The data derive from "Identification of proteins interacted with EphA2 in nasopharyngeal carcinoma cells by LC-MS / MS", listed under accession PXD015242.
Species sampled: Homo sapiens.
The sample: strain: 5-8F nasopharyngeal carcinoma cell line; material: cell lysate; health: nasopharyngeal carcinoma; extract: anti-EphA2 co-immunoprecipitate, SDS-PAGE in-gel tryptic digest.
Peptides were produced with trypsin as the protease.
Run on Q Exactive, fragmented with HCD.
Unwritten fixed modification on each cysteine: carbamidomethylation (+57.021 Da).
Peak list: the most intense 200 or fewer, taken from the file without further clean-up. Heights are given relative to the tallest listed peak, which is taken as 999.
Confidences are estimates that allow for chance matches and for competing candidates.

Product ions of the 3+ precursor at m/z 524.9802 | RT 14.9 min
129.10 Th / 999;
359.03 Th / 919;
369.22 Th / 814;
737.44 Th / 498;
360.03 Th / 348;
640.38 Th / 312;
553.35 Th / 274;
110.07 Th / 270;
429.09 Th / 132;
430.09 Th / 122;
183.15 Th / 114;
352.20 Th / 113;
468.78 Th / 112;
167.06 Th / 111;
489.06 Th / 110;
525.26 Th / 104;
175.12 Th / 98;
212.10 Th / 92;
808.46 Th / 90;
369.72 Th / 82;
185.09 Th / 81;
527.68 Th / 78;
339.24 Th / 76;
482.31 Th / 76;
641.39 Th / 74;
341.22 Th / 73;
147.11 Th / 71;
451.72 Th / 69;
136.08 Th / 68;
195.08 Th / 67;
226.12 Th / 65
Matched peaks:
175.12 y_1
369.22 y_3
482.31 y_4
553.35 y_5
640.38 y_6
737.44 y_7
808.46 y_8
468.78 y_9^2+
212.10 b_2
352.20 y_3-17
195.08 b_2-17
185.09 internal PS
339.24 internal KPI
Peptide: NPSKPIKAPSALPPR (secure)
Modified residues: none; Mass error: +2.5 ppm; Intensity explained: 42%; Source protein: OTU domain-containing protein 4 (OTUD4, Q01804); Residues: 366-380; Species: Homo sapiens